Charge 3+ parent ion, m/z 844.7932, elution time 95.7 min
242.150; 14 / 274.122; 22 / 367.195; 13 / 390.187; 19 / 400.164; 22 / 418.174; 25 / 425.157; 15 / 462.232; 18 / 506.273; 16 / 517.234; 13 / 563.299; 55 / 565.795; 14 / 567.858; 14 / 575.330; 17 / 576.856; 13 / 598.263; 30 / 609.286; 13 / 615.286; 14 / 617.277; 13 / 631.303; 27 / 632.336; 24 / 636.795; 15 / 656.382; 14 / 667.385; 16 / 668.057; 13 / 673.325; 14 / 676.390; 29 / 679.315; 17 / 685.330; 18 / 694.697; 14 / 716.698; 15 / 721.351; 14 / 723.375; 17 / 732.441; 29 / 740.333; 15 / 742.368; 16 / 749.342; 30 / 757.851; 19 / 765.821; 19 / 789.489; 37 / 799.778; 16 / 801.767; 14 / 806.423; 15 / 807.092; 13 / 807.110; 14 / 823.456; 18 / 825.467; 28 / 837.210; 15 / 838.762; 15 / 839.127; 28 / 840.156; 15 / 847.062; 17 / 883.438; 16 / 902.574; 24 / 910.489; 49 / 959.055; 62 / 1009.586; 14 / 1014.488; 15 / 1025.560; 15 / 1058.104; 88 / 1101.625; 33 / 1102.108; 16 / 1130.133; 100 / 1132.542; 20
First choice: LC[Carbamidomethyl]GSPTPAVWPDVIHLPLFATLK
Posterior probability: 0.90
Mods: carbamidomethylation on C2 | Molecular formula: C120H186N28O30S | Calculated mass: 2531.3610 Da | Error: -1.3 ppm | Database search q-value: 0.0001 | Order not fixed by the main ion series: L1-C2, P7-V9, P11-V13, I14-H15, P17-K23
Fragment matches: {"y7": 789.489, "y8 +L": 902.574, "y10++ +IH": 576.856, "y13++ +PDV": 732.441, "y14++ +W": 825.467, "y17++ +PAV": 959.055, "y18++ +T": 1009.586, "y19++ +P": 1058.104, "y20++ +S": 1101.625, "y21++ +G": 1130.133, "b2 +LC[Carbamidomethyl]": 274.122, "b4 +GS": 418.174, "b9": 883.438, "y10-H2O++": 567.858, "b4-H2O": 400.164, "b6-H2O": 598.263, "prec-NH3+++": 839.127}

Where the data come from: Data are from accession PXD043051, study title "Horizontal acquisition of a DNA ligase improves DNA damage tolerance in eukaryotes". Derived from Adineta vaga. Protein digestion was performed with trypsin. Acquisition instrument: timsTOF Pro.